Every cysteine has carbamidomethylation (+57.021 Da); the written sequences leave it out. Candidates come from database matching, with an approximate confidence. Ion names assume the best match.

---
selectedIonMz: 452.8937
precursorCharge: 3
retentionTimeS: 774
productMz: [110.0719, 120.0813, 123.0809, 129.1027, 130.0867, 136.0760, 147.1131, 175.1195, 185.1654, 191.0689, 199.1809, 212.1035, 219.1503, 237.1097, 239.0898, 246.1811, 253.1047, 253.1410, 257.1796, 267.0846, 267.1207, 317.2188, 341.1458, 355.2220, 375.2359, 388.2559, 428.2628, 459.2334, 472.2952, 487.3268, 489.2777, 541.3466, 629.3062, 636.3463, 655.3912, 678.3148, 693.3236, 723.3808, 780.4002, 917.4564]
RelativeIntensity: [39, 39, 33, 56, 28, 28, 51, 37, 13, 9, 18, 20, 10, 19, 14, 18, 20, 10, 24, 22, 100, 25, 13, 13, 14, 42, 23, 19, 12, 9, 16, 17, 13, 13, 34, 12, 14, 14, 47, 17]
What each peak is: y1 (175.1195); y3 (375.2359); y4 (489.2777); y5 (636.3463); y6 (723.3808); y7 (780.4002); y8 (917.4564); y8(2+) (459.2334); y11(2+) (629.3062); internal PNE (341.1458); immonium H (110.0719); immonium F (120.0813)
Leading candidate: VPNEHGSFNSLR (confident, 99%)
Modified residues: none
Molecular formula: C58H89N19O19
Calculated mass: 1355.6582 Da
Error: +0.8 ppm
Intensity explained: 29%
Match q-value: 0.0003
Protein match: CBM20 domain-containing protein (NITMOv2_3879, A0A0K2GH50)
Taxon: Nitrospira moscoviensis

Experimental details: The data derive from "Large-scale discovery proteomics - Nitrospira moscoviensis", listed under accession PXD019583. Sampled organism(s): Nitrospira moscoviensis. The sample: strain: M-1; genome: NZ_CP011801.1; material: cells; medium: NOB mineral salts medium with nitrite; setting: membrane bioreactor, steady state; extract: membrane protein fraction (DDM solubilised). Digestion: trypsin. Mass spectrometer: Q Exactive.